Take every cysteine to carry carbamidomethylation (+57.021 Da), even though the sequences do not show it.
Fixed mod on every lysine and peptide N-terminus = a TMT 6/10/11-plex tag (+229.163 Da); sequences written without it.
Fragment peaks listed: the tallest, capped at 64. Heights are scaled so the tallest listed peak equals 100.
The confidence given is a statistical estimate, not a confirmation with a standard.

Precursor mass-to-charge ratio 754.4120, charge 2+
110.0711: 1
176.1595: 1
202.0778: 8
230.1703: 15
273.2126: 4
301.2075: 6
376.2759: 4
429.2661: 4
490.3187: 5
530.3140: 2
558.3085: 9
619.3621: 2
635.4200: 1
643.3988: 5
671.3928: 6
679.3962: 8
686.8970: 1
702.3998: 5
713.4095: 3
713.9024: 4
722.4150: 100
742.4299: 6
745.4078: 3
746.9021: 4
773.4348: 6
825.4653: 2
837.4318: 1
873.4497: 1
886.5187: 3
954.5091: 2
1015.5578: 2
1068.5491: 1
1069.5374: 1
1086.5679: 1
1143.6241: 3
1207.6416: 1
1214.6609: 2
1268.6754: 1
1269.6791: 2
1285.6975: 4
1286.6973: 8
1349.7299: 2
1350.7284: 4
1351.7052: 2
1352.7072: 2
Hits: {"AQEIAM[Oxidation]ENK": "99%"}
Modified residues: oxidation on M6
Chemical formula: C58[13C]8H112N14[15N]2O21S
Calculated mass: 1506.8118 Da
Intensity explained: 75%
Backbone bonds with an ion: 8 of 8
Residues the ladder does not order: none
Peaks accounted for: 376.2759: y1 | 490.3187: y2 | 619.3621: y3 | 837.4318: y5 | 301.2075: b1 | 429.2661: b2 | 558.3085: b3 | 671.3928: b4 | 742.4299: b5 | 702.3998: y4-CH4SO | 773.4348: y5-CH4SO | 886.5187: y6-CH4SO | 1015.5578: y7-CH4SO | 1143.6241: y8-CH4SO | 825.4653: b6-CH4SO | 954.5091: b7-CH4SO | 1068.5491: b8-CH4SO | 273.2126: a1 | 530.3140: a3 | 643.3988: a4 | 722.4150: parent-CH4SO++ | 745.4078: parent-H2O++ | 230.1703: intact tag

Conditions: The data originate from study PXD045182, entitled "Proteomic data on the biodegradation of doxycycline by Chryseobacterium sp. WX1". In terms of species, the sample is from Chryseobacterium sp. P567. Digest: trypsin. Mass spectrometer Orbitrap Exploris 480, fragmentation HCD.